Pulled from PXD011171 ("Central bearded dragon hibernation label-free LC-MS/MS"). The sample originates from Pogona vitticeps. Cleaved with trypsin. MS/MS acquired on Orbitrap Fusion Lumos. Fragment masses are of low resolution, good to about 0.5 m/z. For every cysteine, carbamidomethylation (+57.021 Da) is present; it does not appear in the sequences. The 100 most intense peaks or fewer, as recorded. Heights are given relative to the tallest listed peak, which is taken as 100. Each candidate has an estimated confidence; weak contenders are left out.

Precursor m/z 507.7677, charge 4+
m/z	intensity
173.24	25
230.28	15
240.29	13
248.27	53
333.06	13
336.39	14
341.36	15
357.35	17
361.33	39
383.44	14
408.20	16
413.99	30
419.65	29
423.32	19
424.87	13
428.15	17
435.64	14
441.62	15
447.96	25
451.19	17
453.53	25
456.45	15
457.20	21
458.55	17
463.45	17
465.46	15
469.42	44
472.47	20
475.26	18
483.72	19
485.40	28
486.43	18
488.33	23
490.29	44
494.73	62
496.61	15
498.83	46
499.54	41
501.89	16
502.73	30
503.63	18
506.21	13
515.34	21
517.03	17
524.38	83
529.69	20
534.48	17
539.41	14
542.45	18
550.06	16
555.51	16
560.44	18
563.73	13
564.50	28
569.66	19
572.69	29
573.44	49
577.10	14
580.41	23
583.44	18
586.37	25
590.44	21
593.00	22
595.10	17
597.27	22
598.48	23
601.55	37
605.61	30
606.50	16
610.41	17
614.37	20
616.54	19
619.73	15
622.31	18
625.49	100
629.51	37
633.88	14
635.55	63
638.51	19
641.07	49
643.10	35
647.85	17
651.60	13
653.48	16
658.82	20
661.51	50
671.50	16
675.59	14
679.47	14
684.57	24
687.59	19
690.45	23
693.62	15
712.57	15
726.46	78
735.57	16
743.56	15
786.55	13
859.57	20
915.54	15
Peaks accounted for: y(2) at 248.27, y(3) at 361.33, y(4) at 524.38, y(5) at 625.49, y(6) at 726.46, b(3) at 357.35, b(4) at 485.40, b(5) at 598.48, b(7) at 786.55, b(8) at 915.54, b(10)(2+) at 515.34, b(12)(2+) at 601.55, b(5)-H2O at 580.41, b(13)-H2O(2+) at 643.10
Possible peptides:
* KVEKITSEGGDGTTTYITK, almost certain
Elemental formula: C87H146N22O33 | Calculated monoisotopic mass: 2027.0423 Da | Precursor error: -0.3 ppm | Matched intensity: 23% | Bonds covered: 12 of 18 | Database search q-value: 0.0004